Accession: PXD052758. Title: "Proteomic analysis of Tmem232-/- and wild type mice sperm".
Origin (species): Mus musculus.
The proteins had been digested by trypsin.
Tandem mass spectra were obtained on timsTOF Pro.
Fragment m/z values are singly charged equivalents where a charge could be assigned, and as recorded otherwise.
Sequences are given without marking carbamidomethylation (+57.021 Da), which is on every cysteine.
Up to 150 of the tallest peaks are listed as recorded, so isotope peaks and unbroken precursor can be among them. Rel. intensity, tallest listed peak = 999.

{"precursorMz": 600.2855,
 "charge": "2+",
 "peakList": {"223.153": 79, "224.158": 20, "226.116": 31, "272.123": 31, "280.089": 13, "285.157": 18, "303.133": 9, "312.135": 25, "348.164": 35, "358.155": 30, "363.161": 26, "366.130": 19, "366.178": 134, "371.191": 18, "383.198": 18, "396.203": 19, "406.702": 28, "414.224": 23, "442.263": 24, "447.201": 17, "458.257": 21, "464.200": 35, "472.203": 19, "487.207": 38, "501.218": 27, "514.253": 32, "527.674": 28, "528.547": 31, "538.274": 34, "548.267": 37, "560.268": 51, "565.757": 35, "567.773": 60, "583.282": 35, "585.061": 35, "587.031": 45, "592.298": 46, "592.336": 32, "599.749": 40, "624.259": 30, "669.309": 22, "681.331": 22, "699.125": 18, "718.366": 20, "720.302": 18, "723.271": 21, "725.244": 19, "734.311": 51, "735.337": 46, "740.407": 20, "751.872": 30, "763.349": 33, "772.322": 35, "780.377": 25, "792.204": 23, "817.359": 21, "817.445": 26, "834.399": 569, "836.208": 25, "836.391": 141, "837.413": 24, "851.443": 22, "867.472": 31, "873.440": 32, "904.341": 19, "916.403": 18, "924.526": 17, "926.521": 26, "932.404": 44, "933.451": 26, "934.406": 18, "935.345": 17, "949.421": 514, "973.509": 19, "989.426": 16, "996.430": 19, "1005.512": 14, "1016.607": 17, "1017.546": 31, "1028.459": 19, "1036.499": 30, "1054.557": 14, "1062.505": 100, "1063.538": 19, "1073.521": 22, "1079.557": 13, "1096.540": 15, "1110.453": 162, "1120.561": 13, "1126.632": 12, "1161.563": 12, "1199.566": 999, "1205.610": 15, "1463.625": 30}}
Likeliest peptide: HIDPLTGCMR
Conf.: 90%
Modifications: only the fixed ones | Elemental formula: C49H82N16O15S2 | Calculated monoisotopic mass: 1198.5587 Da | Explained intensity: 52% | Cleavages seen: 4 of 9 | From protein: Cytochrome b5 domain-containing protein 1 (Cyb5d1, Q5NCY3) | Taxon: Mus musculus
Peak annotations: 624.259 -> y_5, 834.399 -> y_7, 949.421 -> y_8, 1062.505 -> y_9, 366.178 -> b_3, 817.359 -> y_7-17, 932.404 -> y_8-17, 348.164 -> b_3-18, 223.153 -> a_2, 1199.566 -> precursor, 224.158 -> a_2 M+1